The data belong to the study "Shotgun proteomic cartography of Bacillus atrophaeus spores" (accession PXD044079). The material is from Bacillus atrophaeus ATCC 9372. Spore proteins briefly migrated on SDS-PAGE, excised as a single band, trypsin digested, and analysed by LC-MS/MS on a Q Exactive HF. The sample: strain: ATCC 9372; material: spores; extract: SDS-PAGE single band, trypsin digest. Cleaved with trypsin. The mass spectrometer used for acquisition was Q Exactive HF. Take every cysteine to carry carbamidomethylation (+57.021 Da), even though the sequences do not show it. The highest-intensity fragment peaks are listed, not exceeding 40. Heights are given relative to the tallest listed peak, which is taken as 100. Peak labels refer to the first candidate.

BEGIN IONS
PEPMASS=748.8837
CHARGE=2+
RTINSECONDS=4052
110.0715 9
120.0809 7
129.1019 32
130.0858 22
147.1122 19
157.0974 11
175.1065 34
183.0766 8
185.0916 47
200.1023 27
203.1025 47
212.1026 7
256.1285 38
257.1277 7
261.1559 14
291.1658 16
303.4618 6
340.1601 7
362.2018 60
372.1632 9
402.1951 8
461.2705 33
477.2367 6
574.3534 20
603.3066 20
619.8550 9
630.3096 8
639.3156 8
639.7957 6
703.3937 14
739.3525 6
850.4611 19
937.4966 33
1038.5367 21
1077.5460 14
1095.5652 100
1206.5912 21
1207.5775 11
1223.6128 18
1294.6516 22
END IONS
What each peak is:
ion	m/z
y(1)	147.1122
y(2)	261.1559
y(3)	362.2018
y(4)	461.2705
y(5)	574.3534
y(6)	703.3937
y(7)	850.4611
y(8)	937.4966
y(9)	1038.5367
y(10)	1095.5652
y(11)	1223.6128
y(12)	1294.6516
b(2)	203.1025
b(4)	402.1951
y(1)-H2O	129.1019
y(1)-NH3	130.0858
y(10)-H2O	1077.5460
y(11)-NH3	1206.5912
y(11)-H2O(2+)	603.3066
y(12)-NH3(2+)	639.3156
b(2)-H2O	185.0916
b(3)-H2O	256.1285
a(2)	175.1065
int(AQ)	200.1023
imm F	120.0809
Peptide candidates:
1. TTAQGTSFELVTNK (prob. 99%)
Mods: none | Monoisotopic mass: 1495.7518 Da | Precursor mass error: +0.7 ppm | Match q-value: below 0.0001 | From protein: UDP-N-acetylmuramoyl-L-alanyl-D-glutamate--2,6-diaminopimelate ligase (murE, A0ABN3Z842) | Position in protein: 275-288 | Organism: Bacillus atrophaeus | Order not shown by the fragments: none